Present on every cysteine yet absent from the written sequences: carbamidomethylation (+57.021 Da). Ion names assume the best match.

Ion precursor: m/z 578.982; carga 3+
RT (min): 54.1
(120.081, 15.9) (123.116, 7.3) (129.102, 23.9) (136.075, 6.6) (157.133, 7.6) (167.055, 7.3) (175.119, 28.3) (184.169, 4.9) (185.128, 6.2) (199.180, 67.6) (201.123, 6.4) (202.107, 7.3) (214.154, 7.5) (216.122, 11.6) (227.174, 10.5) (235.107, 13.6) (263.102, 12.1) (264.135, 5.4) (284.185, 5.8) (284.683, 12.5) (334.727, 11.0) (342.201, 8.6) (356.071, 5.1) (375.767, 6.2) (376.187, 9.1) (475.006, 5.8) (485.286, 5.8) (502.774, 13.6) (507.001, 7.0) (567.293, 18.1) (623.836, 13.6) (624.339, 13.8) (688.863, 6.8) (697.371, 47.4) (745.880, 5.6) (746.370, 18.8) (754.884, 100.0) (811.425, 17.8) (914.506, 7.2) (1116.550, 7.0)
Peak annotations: 175.119: y1; 502.774: y8^2; 567.293: y9^2; 623.836: y10^2; 697.371: y11^2; 754.884: y12^2; 811.425: y13^2; 227.174: b2; 342.201: b3; 1116.550: y9-NH3; 688.863: y11-NH3^2; 745.880: y12-H2O^2; 746.370: y12-NH3^2; 199.180: a2; 235.107: int(DF-CO); 263.102: int(DF); 376.187: int(IDF); 120.081: immonium F; 624.339: y10^2 M+1
Assignment: LIDFLECGKTNLRR
Est. probability: 99%
Other possibilities: nothing close
Modifications: only the fixed ones
Bonds covered: 7 of 13
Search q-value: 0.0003
Protein: Probable ATP-dependent RNA helicase DDX5 (Ddx5, Q61656)
Location: 228-241
Neutral mass: 1733.924 Da

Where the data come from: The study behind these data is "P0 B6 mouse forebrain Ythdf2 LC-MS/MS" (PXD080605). Source species: Mus musculus. The sample: strain: C57BL/6; material: forebrain; time: postnatal day 0; genotype: wild type; treatment: Ythdf2 antibody pull-down; extract: co-immunoprecipitation, in-gel digest. Digestion of the proteins employed trypsin. Instrument: Q Exactive Plus; fragmentation: HCD.